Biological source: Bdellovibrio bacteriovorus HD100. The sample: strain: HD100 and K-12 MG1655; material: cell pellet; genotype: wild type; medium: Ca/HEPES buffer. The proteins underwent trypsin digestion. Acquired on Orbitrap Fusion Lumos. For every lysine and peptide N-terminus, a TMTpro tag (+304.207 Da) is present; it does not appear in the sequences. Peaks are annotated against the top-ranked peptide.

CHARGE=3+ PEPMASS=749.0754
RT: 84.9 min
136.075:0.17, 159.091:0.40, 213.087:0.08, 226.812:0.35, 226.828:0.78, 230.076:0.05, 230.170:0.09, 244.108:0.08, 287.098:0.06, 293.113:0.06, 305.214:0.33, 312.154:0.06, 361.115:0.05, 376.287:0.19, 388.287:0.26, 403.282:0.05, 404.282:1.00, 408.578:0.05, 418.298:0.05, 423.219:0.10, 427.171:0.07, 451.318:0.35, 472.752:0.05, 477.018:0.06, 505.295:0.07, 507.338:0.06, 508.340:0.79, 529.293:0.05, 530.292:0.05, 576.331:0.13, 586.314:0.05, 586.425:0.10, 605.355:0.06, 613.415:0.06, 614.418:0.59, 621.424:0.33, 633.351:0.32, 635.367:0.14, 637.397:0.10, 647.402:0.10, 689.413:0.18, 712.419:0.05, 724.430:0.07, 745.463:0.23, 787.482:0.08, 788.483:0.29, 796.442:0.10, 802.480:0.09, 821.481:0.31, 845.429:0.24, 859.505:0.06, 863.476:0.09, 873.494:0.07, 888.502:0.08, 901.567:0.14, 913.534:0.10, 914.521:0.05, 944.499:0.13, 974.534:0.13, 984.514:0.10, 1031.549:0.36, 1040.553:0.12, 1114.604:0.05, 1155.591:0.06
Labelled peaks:
ion	m/z
immonium Y	136.075
immonium W	159.091
tag ion	305.214
int PDV	312.154
y1	451.318
b2	505.295
a3	605.355
b3	633.351
y2	637.397
y3	724.430
y4	821.481
b5	845.429
b6	944.499
b7-NH3	1040.553
b8	1114.604
Potential peptides: {"AEQPDVIGYFPSWK": "high"}
Chemical formula: C94[13C]14H159N19[15N]4O28
Monoisotopic mass: 2244.2076 Da
Mass error: -1.4 ppm
Matched intensity: 25%
Cleavages seen: 9 of 13
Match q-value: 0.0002
Protein's organism: Bdellovibrio bacteriovorus
Measured neutral mass: 2244.204 Da
Residues whose order the peaks leave open: A1-E2, P4-D5, I7-G8, Y9-F10